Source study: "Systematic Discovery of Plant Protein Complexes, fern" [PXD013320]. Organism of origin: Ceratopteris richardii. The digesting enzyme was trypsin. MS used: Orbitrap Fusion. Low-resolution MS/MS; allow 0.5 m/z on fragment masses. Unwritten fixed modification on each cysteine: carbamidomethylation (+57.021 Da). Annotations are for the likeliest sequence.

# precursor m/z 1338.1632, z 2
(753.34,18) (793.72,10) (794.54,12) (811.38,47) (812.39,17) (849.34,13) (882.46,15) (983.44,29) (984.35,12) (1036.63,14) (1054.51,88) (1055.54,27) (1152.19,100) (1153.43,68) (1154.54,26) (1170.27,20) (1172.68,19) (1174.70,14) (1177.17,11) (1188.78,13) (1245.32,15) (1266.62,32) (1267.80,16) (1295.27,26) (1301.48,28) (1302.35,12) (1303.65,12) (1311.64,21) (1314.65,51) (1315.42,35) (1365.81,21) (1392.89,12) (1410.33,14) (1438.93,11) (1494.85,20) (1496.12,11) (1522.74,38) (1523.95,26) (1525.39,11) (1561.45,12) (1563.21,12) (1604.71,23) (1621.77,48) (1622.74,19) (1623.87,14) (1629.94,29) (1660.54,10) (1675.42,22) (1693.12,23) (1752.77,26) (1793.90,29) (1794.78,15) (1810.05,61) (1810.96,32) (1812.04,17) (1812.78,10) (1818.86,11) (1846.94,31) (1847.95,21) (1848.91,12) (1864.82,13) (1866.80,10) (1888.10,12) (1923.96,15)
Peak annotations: y7 = 811.38, y8 +A = 882.46, y9 +T = 983.44, y10 +A = 1054.51, y12 +LV = 1266.62, y13 +V = 1365.81, y14 +E = 1494.85, y16 +EE = 1752.77, y17 +G = 1810.05, y22++ = 1188.78, b7 = 753.34, b14 = 1522.74, b15 +V = 1621.77, b17 +AT = 1793.90, b18 +A = 1864.82, b8-NH3 = 849.34, b15-NH3 = 1604.71, b18-H2O = 1846.94, y7 13C = 812.39, y9 13C = 984.35, y10 13C = 1055.54, y12 13C = 1267.80, b15 13C = 1622.74, b17 13C = 1794.78, y17 13C = 1810.96, b18-H2O 13C = 1847.95
Possible identities:
- DPSPENLIGEEEVLVATAPFPHLSN (99%)
Theoretical neutral mass: 2674.3126 Da | Precursor mass error: -0.3 ppm | Intensity explained: 48% | Protein match: SMP-30/Gluconolactonase/LRE-like region domain-containing protein (KP509_08G052000, A0A8T2UAG0) | Species: Ceratopteris richardii | Stretches of unproven order: D1-S3, P4-L7, P19-N25